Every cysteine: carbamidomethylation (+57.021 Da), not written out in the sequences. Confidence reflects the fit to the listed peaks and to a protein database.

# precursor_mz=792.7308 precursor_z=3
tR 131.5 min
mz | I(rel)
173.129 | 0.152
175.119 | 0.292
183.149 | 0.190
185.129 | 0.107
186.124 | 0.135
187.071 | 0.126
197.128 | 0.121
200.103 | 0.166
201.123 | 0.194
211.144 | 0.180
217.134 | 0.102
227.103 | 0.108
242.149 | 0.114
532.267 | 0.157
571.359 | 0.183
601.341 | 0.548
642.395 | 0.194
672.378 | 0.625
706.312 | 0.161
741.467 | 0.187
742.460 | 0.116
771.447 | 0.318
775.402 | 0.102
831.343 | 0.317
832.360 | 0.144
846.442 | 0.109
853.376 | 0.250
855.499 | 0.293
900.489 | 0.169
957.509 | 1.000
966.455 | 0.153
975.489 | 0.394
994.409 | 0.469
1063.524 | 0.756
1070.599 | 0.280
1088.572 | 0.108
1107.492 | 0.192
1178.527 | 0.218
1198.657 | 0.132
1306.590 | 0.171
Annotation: 175.12 y1 +R | 601.34 y6 | 672.38 y7 +A | 771.45 y8 +V | 900.49 y9 +E | 957.51 y10 +G | 1070.60 y11 +I | 1198.66 y12 +Q | 831.34 b8 | 994.41 b9 +Y | 1107.49 b10 +L | 1178.53 b11 +A | 1306.59 b12 +Q | 185.13 internal LA | 187.07 internal EG | 200.10 internal AQ | 242.15 internal QI
ID: FHEGMGTAYLAQIGEVAGAALNR
Est. probability: 99%
PTMs: none; Formula: C104H162N30O32S; Residues whose order the peaks leave open: F1-A8, G18-N22

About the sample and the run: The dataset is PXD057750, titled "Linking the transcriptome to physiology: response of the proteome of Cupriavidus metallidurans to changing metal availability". Sample from Cupriavidus metallidurans CH34. Sample conditions: medium: Tris-buffered mineral salt medium with sodium gluconate. Proteolytic enzyme: trypsin. Fragment spectra were generated by HCD and measured on Orbitrap Exploris 480.